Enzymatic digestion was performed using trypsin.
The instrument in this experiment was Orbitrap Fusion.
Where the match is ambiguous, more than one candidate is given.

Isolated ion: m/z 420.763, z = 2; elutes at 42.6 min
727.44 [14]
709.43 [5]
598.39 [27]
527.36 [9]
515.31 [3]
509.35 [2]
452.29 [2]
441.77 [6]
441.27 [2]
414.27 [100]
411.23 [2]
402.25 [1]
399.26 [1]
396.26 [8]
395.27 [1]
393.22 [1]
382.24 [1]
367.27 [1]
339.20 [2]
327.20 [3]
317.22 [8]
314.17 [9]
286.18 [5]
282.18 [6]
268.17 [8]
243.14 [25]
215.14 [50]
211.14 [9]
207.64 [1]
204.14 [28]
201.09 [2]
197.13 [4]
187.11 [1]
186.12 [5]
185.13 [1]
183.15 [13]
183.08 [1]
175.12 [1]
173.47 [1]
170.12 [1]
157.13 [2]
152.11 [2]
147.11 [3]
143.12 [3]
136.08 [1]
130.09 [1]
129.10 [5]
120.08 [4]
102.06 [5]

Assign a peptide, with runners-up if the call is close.
LEALPLGK - very high

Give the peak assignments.
102.06,immonium E
129.10,y1-H2O
130.09,y1-NH3
147.11,y1
157.13,AL-CO internal
183.08,EA-H2O internal
183.15,LP-CO internal
185.13,AL internal
186.12,y2-H2O
187.11,y2-NH3
201.09,EA internal
204.14,y2
207.64,y4(2+)
211.14,LP internal
215.14,a2
243.14,b2
268.17,PLG internal
282.18,ALP internal
286.18,a3
314.17,b3
317.22,y3
395.27,ALPL internal
396.26,y4-H2O
411.23,EALP internal
414.27,y4
527.36,y5
598.39,y6
709.43,y7-H2O
727.44,y7

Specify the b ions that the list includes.
b2 and b3.

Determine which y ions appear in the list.
y1, y2, y3, y4, y5, y6 and y7.

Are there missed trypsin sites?
No missed cleavages.

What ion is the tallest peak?
The annotation at m/z 414.27 is y4, which stands for the last 4 residues (PLGK), charge 1+.